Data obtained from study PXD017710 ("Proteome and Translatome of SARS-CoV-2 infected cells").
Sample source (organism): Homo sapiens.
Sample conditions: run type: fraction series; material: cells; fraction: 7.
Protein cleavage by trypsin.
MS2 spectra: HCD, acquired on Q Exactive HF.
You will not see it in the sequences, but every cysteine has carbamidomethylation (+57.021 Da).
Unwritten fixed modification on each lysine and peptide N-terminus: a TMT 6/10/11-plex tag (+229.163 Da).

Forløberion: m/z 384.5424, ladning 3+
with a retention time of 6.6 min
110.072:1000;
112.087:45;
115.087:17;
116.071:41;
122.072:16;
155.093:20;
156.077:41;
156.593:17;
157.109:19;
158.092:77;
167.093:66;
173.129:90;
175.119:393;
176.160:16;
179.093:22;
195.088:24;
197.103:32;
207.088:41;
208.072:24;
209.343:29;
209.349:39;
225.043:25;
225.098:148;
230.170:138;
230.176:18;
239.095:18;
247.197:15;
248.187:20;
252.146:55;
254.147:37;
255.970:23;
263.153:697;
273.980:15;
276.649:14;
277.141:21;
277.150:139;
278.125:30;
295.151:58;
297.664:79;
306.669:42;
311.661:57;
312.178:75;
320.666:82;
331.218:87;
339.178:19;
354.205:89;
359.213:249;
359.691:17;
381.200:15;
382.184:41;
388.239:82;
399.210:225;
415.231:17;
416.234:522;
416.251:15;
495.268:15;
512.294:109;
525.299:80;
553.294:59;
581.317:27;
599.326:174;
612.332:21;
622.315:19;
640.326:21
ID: EGHSLSHR, 99%
Modified residues: only the fixed ones
Formula: C45[13C]4H79N16[15N]O15
Precursor mass error: +0.7 ppm
Matched intensity: 72%
Backbone bonds with an ion: 7 of 7
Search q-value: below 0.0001
Protein: Malonate--CoA ligase ACSF3, mitochondrial (ACSF3, Q4G176)
Taxon: Homo sapiens
Neutral mass: 1150.605 Da
Order not fixed by the main ion series: none
Peak identities: imm(H) (110.072) | imm(R-NH3) (112.087) | y2^2 (156.593) | y1-H2O (157.109) | y1-NH3 (158.092) | int(GH-CO) (167.093) | y1 (175.119) | int(GH) (195.088) | int(HS-CO) (197.103) | int(HS-H2O) (207.088) | int(HS) (225.098) | cleaved tag (230.170) | b3^2 (277.150) | y2-NH3 (295.151) | b4-H2O^2 (311.661) | y2 (312.178) | b4^2 (320.666) | a1 (331.218) | b1 (359.213) | y6-H2O^2 (359.691) | y3-H2O (381.200) | y3-NH3 (382.184) | a2 (388.239) | y3 (399.210) | b2 (416.234) | y4-NH3 (495.268) | y4 (512.294) | a3 (525.299) | b3 (553.294) | y5-H2O (581.317) | y5 (599.326) | a4 (612.332) | b4-H2O (622.315) | b4 (640.326)